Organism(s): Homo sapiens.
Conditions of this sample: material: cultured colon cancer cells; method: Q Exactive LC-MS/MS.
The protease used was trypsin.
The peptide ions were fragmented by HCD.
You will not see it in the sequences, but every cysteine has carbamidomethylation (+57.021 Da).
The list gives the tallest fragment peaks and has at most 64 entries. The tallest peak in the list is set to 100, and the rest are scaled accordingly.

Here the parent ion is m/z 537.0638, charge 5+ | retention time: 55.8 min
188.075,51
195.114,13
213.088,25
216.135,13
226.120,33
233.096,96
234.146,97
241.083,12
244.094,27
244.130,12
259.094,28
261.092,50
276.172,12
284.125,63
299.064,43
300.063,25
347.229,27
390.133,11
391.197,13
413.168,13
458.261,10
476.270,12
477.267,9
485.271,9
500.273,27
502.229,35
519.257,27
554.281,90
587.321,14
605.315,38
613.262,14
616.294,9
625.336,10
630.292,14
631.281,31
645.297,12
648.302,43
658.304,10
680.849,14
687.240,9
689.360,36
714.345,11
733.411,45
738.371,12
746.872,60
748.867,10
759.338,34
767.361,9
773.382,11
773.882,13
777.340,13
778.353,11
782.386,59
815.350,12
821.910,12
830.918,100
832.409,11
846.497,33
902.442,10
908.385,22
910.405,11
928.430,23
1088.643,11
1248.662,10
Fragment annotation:
- 234.146: y2 +SK
- 347.229: y3 +I
- 476.270: y4 +E
- 605.315: y5 +E
- 733.411: y6 +K
- 846.497: y7 +L
- 1088.643: y9 +NK
- 1248.662: y10 +C
- 689.360: y11^2 +E
- 746.872: y12^2 +D
- 782.386: y13^2 +A
- 830.918: y14^2 +P
- 554.281: y14^3
- 261.092: b2 +ME
- 390.133: b3 +E
- 908.385: b7
- 216.135: y2-H2O
- 458.261: y4-H2O
- 680.849: y11-NH3^2
- 773.382: y13-H2O^2
- 773.882: y13-NH3^2
- 821.910: y14-H2O^2
- 502.229: b8-H2O^2
- 233.096: a2
- 241.083: internal EE-H2O
- 244.094: internal DQ
- 244.130: internal KD
- 259.094: internal EE
- 276.172: internal FK
- 284.125: internal PAD
- 391.197: internal FKD
- 413.168: internal PADE
- 485.271: internal KDQL
- 500.273: internal LKEE
- 519.257: internal FKDQ
- 687.240: internal PADECN
Potential peptides:
1. MEEFKDQLPADECNKLKEEISK [99%]
Modifications: only the fixed ones
Formula: C114H185N29O41S2
Calculated monoisotopic mass: 2680.2724 Da
Bonds covered: 15 of 21
Organism: Homo sapiens
Measured neutral mass: 2680.283 Da
Stretches of unproven order: M1-E2, F4-Q7, N14-K15, S21-K22